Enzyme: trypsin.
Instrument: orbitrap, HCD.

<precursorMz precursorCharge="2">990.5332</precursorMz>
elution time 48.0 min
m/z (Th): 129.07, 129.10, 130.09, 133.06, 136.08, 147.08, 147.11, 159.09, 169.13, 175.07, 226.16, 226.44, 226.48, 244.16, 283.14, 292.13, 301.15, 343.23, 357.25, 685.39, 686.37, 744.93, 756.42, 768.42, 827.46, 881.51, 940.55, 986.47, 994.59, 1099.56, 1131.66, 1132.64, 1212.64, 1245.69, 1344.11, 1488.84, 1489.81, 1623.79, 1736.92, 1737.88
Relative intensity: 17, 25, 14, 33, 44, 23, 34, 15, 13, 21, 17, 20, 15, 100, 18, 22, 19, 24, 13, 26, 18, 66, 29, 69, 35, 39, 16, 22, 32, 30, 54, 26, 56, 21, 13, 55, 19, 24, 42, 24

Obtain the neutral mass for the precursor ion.
M = (m/z − 1.00728) × 2 = 1979.052 Da.

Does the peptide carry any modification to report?
The answer is no.

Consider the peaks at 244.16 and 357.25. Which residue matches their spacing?
For a gap of 113.09, the match is leucine or isoleucine (L/I), with residue mass 113.08.

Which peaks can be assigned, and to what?
int. GA	129.07
y1-H2O	129.10
y1-NH3	130.09
immonium Y	136.08
y1	147.11
y2-H2O	226.16
y2	244.16
b3	292.13
y3	357.25
y13 2+	744.93
y7	768.42
y8	881.51
b9	986.47
y9	994.59
b10	1099.56
y10	1131.66
b11	1212.64
y13	1488.84
b15	1623.79
b16	1736.92

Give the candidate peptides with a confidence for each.
AYGAEPFIHLLPEGQLPK (almost certain, 99%)